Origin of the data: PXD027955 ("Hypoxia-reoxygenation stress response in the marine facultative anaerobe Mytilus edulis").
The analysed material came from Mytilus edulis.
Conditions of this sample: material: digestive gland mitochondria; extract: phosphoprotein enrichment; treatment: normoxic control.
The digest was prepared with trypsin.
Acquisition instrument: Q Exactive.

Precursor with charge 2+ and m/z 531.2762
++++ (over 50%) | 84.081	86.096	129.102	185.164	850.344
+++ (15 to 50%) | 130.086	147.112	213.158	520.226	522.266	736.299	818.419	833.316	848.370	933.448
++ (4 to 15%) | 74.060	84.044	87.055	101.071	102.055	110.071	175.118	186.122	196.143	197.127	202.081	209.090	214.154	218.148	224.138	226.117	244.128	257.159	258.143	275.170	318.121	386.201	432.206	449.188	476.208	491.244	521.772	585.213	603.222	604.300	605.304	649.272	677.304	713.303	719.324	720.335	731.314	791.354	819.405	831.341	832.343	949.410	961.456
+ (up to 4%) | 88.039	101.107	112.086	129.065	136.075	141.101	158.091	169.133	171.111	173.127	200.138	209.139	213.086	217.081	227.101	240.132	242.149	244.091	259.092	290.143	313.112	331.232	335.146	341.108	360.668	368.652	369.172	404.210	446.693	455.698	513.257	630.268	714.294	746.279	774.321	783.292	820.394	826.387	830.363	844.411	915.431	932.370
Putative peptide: KDGAEETIAK (prob. 99%)
Precursor mass error: -2.1 ppm
Matched intensity: 42%
Bonds covered: 6 of 9
Protein match: CANX (MEDL_52461, A0A8S3U3S3)
Residues: 82-91
Explained peaks:
Imm-T	74.060
Imm-E-H2O	84.044
Imm-K-NH3	84.081
Imm-L/I	86.096
Imm-D	88.039
a1	101.107
Imm-E	102.055
y1-H2O	129.102
y1-NH3	130.086
y1	147.112
y2-H2O	200.138
y2	218.148
b2-H2O	226.117
b2-NH3	227.101
int DGA	244.091
b2	244.128
y3	331.232
p-H2O^2	522.266
b6	630.268
b7-H2O	713.303
b7-NH3	714.294
b7	731.314
y8	818.419
b8-H2O	826.387
b9	915.431
y9	933.448